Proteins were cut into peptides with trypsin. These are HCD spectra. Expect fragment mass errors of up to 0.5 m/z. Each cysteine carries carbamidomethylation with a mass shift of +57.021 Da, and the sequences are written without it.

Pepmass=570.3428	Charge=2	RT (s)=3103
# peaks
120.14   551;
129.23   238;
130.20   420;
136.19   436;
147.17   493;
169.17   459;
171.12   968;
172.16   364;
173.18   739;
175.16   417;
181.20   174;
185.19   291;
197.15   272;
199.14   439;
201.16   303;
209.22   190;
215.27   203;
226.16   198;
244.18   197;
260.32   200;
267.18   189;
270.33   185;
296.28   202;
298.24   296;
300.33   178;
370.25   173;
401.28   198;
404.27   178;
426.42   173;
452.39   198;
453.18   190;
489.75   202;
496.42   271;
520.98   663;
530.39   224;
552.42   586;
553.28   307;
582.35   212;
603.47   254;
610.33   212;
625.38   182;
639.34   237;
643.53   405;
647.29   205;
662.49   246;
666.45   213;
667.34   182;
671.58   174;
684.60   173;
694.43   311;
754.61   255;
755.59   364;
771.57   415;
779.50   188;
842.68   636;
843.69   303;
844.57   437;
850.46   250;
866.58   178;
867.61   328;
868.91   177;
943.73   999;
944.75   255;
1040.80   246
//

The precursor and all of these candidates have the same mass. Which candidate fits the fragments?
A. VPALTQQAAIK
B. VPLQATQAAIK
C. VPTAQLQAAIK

C; VPTAQLQAAIK. Matches (b and y ions) = 8 for A, 8 for B and 12 for C.

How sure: 0.99
Ions assigned:
y9: 943.73
y10++: 520.98
y8: 842.68
y1: 147.17
a2: 169.17
y7: 771.57
y6: 643.53
y8 isotope: 843.69
b3: 298.24
b2: 197.15
y9 isotope: 944.75
y10: 1040.80
y1-H2O: 129.23
y5: 530.39
b6: 610.33
y2: 260.32
a3: 270.33